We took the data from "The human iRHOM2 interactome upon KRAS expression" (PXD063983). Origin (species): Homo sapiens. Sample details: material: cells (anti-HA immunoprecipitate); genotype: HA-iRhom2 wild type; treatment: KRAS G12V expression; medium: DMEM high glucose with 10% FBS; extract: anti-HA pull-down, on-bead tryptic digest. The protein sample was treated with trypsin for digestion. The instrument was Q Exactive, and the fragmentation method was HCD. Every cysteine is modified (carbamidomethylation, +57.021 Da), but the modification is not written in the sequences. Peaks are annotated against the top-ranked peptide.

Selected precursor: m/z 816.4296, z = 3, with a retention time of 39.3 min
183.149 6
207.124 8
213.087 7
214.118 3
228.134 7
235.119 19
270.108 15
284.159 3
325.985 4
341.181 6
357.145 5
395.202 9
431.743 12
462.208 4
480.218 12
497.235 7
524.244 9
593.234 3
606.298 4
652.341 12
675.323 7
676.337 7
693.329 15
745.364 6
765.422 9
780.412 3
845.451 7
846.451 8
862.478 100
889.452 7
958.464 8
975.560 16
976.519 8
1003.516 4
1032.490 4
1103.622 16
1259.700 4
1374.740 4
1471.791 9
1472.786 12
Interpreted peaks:
y3 +YGR 395.202
y4 +E 524.244
y5 +K 652.341
y6 +L 765.422
y7 +P 862.478
y7++ 431.743
y8 +I 975.560
y9 +Q 1103.622
y11 +GV 1259.700
y12 +D 1374.740
y13 +P 1471.791
b2 +(carb)-GI 214.118
b6 606.298
b7 +S 693.329
b9 +PV 889.452
y7-NH3 845.451
b7-H2O 675.323
b10-H2O 958.464
int. PH-CO 207.124
int. PD 213.087
int. VQ 228.134
int. PH 235.119
int. PDG 270.108
int. SPV 284.159
int. PHSAS 480.218
int. PDGVQ 497.235
y13 M+1 1472.786
Top candidate: (carb)-GIPHSASPVSPDGVQIPLKEYGR
Chance of being right: 0.85
Other candidates: none
Mods: carbamylation on the N-terminus | Calculated mass: 2446.2605 Da | Bond coverage: 14 of 22 | Precursor neutral mass: 2446.267 Da | Order not shown by the fragments: G1-I2, P3-A6, P8-V9, G13-V14, Y21-R23